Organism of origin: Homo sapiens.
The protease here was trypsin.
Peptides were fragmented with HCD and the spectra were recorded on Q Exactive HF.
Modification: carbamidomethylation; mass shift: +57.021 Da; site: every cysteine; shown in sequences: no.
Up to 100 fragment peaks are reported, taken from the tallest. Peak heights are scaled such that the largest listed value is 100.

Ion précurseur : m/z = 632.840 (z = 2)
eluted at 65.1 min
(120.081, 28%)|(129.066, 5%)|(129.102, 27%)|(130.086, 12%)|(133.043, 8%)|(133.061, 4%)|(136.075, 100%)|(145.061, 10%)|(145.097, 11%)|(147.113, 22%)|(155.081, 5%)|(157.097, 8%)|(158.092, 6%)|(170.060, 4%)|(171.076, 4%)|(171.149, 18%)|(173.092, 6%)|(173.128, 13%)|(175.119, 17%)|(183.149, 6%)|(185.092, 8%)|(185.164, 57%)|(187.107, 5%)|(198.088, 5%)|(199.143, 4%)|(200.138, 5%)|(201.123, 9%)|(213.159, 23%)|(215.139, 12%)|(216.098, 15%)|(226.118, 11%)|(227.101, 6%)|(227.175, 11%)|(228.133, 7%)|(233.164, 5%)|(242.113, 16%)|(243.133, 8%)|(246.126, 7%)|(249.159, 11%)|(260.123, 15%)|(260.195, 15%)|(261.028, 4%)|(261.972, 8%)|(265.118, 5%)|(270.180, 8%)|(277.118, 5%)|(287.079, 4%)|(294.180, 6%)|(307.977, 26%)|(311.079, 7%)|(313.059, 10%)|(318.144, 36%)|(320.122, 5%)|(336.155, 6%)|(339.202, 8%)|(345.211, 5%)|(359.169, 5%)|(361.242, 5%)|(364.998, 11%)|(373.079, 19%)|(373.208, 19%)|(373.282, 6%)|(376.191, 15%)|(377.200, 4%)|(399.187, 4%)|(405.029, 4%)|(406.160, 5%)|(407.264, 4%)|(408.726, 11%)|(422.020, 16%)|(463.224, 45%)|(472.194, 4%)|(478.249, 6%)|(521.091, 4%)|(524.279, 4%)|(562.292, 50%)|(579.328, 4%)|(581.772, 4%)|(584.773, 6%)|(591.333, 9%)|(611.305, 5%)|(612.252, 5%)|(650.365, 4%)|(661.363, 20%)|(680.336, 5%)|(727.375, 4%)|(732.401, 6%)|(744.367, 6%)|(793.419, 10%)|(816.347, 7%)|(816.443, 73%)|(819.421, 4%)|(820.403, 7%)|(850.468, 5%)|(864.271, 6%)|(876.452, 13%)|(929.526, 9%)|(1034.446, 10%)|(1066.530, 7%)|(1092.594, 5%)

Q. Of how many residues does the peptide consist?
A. 11 residues in total.

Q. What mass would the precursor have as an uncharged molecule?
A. 1263.665 Da. Working: subtract the proton mass 1.00728 from the m/z, then multiply by 2.

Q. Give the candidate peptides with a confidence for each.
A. ATYLPQLTTEK
Est. probability: 99%
Could also be: none

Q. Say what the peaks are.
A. 129.102 [y1-18], 130.086 [y1-17], 136.075 [immonium Y], 145.097 [a2], 147.113 [y1], 155.081 [b2-18], 173.092 [b2], 318.144 [b3-18], 336.155 [b3], 339.202 [LPQ internal], 377.200 [y3], 408.726 [y7^2], 478.249 [y4], 591.333 [y5], 816.443 [y7], 929.526 [y8], 1092.594 [y9]

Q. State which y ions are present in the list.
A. y1, y3, y4, y5, y7, y8 and y9.

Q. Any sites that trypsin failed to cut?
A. None.